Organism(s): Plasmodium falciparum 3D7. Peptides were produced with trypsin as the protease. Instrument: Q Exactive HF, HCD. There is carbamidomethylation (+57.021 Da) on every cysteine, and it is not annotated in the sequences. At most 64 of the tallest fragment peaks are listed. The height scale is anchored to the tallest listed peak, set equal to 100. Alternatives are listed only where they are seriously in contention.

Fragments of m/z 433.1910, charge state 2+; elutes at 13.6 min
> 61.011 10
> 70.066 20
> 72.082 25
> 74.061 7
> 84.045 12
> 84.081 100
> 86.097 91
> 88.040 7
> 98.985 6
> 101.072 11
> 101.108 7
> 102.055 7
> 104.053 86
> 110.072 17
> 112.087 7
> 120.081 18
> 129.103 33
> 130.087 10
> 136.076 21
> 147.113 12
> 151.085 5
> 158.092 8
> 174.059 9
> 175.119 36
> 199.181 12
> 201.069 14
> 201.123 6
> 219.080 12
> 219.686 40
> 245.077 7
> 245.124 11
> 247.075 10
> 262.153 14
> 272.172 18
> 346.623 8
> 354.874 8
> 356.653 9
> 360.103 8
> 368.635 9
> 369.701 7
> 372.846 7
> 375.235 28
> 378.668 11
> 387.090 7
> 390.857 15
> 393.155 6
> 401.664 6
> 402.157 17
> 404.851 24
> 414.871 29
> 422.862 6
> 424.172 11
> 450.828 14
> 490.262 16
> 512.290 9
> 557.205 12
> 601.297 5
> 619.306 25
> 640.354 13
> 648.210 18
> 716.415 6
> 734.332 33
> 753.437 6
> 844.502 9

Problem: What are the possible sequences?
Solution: MDEDISR (99%)

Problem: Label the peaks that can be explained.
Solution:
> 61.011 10 n/a
> 70.066 20 n/a
> 72.082 25 n/a
> 74.061 7 n/a
> 84.045 12 imm(E-H2O)
> 84.081 100 n/a
> 86.097 91 imm(L/I)
> 88.040 7 imm(D)
> 98.985 6 n/a
> 101.072 11 n/a
> 101.108 7 n/a
> 102.055 7 imm(E)
> 104.053 86 imm(M)
> 110.072 17 n/a
> 112.087 7 imm(R-NH3)
> 120.081 18 n/a
> 129.103 33 n/a
> 130.087 10 n/a
> 136.076 21 n/a
> 147.113 12 n/a
> 151.085 5 n/a
> 158.092 8 y1-NH3
> 174.059 9 n/a
> 175.119 36 y1
> 199.181 12 n/a
> 201.069 14 n/a
> 201.123 6 n/a
> 219.080 12 a2
> 219.686 40 n/a
> 245.077 7 n/a
> 245.124 11 y2-NH3
> 247.075 10 b2
> 262.153 14 y2
> 272.172 18 n/a
> 346.623 8 n/a
> 354.874 8 n/a
> 356.653 9 n/a
> 360.103 8 internal DED
> 368.635 9 n/a
> 369.701 7 n/a
> 372.846 7 n/a
> 375.235 28 y3
> 378.668 11 n/a
> 387.090 7 n/a
> 390.857 15 n/a
> 393.155 6 n/a
> 401.664 6 n/a
> 402.157 17 n/a
> 404.851 24 n/a
> 414.871 29 n/a
> 422.862 6 n/a
> 424.172 11 n/a
> 450.828 14 n/a
> 490.262 16 y4
> 512.290 9 n/a
> 557.205 12 n/a
> 601.297 5 y5-H2O
> 619.306 25 y5
> 640.354 13 n/a
> 648.210 18 n/a
> 716.415 6 n/a
> 734.332 33 y6
> 753.437 6 n/a
> 844.502 9 n/a

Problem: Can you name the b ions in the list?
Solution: b2.